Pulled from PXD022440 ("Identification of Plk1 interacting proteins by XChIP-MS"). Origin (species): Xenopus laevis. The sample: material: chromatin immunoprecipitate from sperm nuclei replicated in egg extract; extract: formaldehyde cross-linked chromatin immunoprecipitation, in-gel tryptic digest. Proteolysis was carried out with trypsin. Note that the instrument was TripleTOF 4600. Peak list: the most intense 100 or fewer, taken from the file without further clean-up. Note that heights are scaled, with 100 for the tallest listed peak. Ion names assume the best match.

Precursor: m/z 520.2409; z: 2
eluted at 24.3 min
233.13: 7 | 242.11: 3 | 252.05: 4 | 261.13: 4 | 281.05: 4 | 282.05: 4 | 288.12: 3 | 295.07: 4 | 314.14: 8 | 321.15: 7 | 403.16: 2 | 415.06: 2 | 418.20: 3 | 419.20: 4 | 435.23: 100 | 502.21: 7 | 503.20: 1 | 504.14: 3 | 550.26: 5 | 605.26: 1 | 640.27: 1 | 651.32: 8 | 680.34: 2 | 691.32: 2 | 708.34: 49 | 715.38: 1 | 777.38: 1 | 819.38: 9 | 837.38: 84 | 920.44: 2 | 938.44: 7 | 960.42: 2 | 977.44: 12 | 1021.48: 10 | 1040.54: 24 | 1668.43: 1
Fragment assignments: 435.23 = y3 +PYR, 550.26 = y4 +D, 651.32 = y5 +T, 708.34 = y6 +G, 837.38 = y7 +E, 419.20 = y7++, 938.44 = y8 +T, 321.15 = y2-NH3, 418.20 = y3-NH3, 691.32 = y6-NH3, 819.38 = y7-H2O, 314.14 = b3-H2O, 261.13 = int(PY)
Putative peptide: TTEGTDPYR - 0.99
Molecular formula: C43H66N12O18
Calculated monoisotopic mass: 1038.4618 Da
Error: +5.2 ppm
Intensity explained: 74%
Bonds covered: 6 of 8
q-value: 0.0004
Neutral mass: 1038.467 Da
Stretches of unproven order: P7-R9